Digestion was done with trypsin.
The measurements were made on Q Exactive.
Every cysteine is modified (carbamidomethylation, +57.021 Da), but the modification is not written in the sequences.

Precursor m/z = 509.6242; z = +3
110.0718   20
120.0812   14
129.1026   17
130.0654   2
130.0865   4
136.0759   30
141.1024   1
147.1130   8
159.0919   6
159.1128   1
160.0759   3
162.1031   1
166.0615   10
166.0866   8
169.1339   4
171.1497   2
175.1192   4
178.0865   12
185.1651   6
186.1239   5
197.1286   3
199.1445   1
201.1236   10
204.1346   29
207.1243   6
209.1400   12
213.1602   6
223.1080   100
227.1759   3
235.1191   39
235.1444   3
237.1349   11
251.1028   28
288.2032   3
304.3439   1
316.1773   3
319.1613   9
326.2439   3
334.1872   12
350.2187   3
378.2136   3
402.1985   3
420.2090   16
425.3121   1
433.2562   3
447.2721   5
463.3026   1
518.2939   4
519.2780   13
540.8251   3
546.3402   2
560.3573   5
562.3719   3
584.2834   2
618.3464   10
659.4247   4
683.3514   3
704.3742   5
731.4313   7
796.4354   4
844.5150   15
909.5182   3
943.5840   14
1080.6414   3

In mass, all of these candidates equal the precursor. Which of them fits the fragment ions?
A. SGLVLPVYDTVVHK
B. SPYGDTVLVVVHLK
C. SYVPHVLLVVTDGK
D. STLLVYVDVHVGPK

Best fit: C
Totals of matched b and y ions: 1 for A, 1 for B, 16 for C and 1 for D.

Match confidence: 0.99
Fragment assignments: 147.1130 y1, 204.1346 y2, 319.1613 y3, 420.2090 y4, 519.2780 y5, 618.3464 y6, 731.4313 y7, 844.5150 y8, 943.5840 y9, 1080.6414 y10, 540.8251 y10^2+, 251.1028 b2, 584.2834 b5, 683.3514 b6, 796.4354 b7, 909.5182 b8, 129.1026 y1-H2O, 130.0865 y1-NH3, 186.1239 y2-H2O, 402.1985 y4-H2O, 223.1080 a2, 169.1339 int. VP-CO, 171.1497 int. VV-CO, 185.1651 int. VL-CO, 197.1286 int. VP, 199.1445 int. VV, 201.1236 int. VT, 207.1243 int. PH-CO, 209.1400 int. HV-CO, 213.1602 int. VL, 227.1759 int. LL, 235.1191 int. PH, 237.1349 int. HV, 326.2439 int. VLL, 334.1872 int. VPH, 350.2187 int. HVL, 425.3121 int. VLLV, 433.2562 int. VPHV, 447.2721 int. PHVL, 463.3026 int. HVLL, 560.3573 int. PHVLL, 659.4247 int. PHVLLV, 110.0718 imm(H), 136.0759 imm(Y)